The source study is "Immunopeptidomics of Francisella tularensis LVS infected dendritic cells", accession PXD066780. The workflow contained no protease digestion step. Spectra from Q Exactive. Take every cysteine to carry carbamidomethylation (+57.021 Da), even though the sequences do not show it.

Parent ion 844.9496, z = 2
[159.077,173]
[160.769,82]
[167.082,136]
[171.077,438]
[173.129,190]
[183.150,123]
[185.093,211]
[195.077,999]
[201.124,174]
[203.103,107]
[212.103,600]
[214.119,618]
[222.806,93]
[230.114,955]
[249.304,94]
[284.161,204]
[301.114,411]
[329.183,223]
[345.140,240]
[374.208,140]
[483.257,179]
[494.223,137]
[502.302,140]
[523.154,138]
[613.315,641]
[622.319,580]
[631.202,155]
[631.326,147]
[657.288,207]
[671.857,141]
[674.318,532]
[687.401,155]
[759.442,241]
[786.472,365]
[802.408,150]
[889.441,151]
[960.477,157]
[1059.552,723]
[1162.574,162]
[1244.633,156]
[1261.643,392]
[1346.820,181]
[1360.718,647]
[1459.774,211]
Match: GENPIYKSAVTTVVNP
Chance of being right: 99%
Chemical formula: C75H121N19O25; Calculated mass: 1687.8781 Da; Precursor error: +3.9 ppm; Share of listed intensity explained: 69%; Backbone bonds with an ion: 9 of 15; Source protein: Integrin beta-1 (Itgb1, P09055); Location: 778-793; Neutral mass: 1687.885 Da; Order taken from the database: G1-N3, P4-Y6, N15-P16
Annotated peaks: 159.077: a2; 173.129: internal VT-CO; 185.093: internal TT-H2O; 201.124: internal VT; 203.103: internal TT; 212.103: y2-H2O; 214.119: internal VN; 230.114: y2; 301.114: b3; 329.183: y3; 374.208: internal PIY; 494.223: b5-NH3; 502.302: internal PIYK; 613.315: y6-NH3; 622.319: b12-H2O^2+; 631.326: b12^2+; 657.288: b6-NH3; 671.857: b13-H2O^2+; 674.318: b6; 802.408: b7; 889.441: b8; 960.477: b9; 1059.552: b10; 1244.633: b12-NH3; 1261.643: b12; 1360.718: b13; 1459.774: b14